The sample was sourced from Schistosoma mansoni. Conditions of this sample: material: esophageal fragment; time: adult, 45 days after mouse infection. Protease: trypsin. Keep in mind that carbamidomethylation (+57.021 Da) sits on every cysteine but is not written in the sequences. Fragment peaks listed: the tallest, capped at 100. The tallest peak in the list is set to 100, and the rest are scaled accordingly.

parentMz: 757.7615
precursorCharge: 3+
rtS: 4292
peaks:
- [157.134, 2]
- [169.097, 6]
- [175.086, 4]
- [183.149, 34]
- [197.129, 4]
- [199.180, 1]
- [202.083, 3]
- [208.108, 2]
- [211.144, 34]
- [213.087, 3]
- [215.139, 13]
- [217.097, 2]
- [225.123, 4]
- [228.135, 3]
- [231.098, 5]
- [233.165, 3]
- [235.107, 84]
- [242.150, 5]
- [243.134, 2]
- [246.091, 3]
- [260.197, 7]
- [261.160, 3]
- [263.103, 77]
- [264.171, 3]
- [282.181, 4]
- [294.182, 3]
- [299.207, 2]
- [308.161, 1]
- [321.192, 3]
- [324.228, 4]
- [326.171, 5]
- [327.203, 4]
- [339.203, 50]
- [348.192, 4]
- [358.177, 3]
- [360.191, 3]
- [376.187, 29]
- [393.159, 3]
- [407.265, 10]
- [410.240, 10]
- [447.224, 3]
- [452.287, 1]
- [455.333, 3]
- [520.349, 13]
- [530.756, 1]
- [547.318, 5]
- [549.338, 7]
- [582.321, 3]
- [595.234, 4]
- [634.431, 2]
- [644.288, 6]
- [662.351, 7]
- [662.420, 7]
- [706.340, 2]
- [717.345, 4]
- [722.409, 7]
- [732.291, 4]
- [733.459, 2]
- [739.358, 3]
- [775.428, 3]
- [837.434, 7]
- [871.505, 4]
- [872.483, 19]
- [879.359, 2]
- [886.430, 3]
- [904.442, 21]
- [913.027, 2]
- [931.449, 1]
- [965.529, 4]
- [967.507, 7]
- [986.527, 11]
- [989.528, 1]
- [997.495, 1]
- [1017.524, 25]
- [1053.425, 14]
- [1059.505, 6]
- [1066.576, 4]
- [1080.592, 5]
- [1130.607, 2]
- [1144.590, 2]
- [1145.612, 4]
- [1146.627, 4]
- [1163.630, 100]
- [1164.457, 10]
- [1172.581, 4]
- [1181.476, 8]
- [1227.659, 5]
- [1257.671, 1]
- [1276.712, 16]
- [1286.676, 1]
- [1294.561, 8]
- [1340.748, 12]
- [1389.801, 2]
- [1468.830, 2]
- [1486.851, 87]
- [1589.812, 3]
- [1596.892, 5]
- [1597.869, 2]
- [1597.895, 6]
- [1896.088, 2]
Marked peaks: 169.10 int. AP, 183.15 int. PI-CO, 211.14 int. PI, 233.17 int. FI-CO, 235.11 a2, 242.15 int. IQ, 260.20 y2, 261.16 int. FI, 263.10 b2, 282.18 int. IAP, 324.23 int. PII, 327.20 int. PTK, 339.20 int. PIQ, 348.19 a3, 358.18 b3-H2O, 376.19 b3, 407.27 y3, 410.24 int. APIQ, 447.22 b4, 452.29 int. IQPI, 520.35 y4, 549.34 int. PIQPI, 582.32 y10++, 644.29 int. PTKDSD, 662.42 int. PIQPII, 722.41 y6, 775.43 b14++, 837.43 y7, 913.03 y16++, 965.53 y8, 1066.58 y9, 1145.61 y10-H2O, 1163.63 y10, 1276.71 y11, 1389.80 y12, 1468.83 y13-H2O, 1486.85 y13, 1596.89 y14-H2O, 1597.90 y14-NH3, 1896.09 y17
Assignment: DFIAPIQPIIPTKDSDIFIK
Certainty: 0.99
PTMs: none; Molecular formula: C108H171N23O30; Precursor mass error: +2.8 ppm; Bonds covered: 14 of 19; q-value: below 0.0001; Observed mass: 2270.263 Da
Further peaks fit a co-eluting peptide: MGDNFRPIQLLNPIDTLASR, charge 3, m/z 757.74; its peaks: 547.32 y5, 662.35 y6, 872.48 y8, 931.45 b8, 986.53 y9, 1059.51 b9, 1172.58 b10, 1340.75 y12